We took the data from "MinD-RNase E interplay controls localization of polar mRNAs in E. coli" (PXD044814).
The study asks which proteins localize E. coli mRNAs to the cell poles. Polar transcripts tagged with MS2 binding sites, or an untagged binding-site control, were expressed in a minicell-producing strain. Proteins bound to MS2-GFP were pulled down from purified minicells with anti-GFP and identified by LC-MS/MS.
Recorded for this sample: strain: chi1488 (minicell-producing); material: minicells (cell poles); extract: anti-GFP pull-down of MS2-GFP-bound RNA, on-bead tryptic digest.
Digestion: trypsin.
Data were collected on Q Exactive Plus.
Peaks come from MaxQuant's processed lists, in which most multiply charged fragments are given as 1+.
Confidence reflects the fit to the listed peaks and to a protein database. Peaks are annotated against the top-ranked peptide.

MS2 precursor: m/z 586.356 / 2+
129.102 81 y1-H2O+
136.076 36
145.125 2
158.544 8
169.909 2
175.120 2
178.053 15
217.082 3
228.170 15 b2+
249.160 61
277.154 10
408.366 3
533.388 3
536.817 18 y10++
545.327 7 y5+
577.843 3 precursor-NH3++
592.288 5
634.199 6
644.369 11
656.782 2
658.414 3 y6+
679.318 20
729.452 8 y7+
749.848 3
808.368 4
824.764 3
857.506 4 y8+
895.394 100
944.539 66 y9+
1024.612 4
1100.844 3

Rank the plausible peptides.
VKSQAIEGLVK - confident, 99%

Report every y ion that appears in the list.
y5, y6, y7, y8, y9 and y10.

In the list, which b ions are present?
b2.